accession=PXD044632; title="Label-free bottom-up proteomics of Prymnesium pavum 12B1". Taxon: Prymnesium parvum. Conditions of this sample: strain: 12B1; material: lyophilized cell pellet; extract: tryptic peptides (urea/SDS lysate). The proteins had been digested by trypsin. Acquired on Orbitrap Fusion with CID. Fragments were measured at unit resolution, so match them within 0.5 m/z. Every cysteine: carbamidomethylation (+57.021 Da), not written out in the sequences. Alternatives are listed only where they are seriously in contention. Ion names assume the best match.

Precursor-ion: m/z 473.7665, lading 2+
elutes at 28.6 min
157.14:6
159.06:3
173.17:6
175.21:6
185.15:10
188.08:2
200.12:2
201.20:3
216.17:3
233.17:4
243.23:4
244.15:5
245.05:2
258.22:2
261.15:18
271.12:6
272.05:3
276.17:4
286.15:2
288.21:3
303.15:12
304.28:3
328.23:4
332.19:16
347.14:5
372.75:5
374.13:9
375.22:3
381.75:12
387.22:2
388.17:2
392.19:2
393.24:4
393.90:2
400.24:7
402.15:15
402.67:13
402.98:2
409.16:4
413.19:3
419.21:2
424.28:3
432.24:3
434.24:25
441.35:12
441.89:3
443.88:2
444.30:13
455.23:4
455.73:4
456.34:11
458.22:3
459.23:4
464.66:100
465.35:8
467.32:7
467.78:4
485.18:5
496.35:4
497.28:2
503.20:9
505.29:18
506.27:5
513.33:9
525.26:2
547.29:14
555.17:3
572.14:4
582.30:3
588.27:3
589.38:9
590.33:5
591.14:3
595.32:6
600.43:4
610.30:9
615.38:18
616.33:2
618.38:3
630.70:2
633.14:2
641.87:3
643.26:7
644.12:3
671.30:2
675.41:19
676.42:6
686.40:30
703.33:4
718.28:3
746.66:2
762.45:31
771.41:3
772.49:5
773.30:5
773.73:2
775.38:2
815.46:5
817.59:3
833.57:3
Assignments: 175.21 (y1+ +R); 276.17 (y2+ +T); 347.14 (y3+ +A); 434.24 (y4+ +S); 547.29 (y5+ +L); 675.41 (y6+ +Q); 762.45 (y7+ +S); 381.75 (y7++); 185.15 (b2+ +LA); 400.24 (b4+ +SQ); 513.33 (b5+ +L); 600.43 (b6+ +S); 671.30 (b7+ +A); 772.49 (b8+ +T); 258.22 (y2-H2O+); 815.46 (y8-H2O+); 582.30 (b6-H2O+); 244.15 (a3+); 464.66 (p-H2O++); 676.42 (y6+ 13C)
Proposed peptide: LASQLSATR
Confidence in the match: near certain, 99%
Formula: C39H71N13O14
Matched intensity: 38%
Backbone bonds with an ion: 7 of 8
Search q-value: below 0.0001
From protein: Uncharacterized protein (AB1Y20_001093, A0AB34JCY3)
Taxon: Prymnesium parvum
Precursor neutral mass: 945.518 Da
Residues whose order the peaks leave open: L1-A2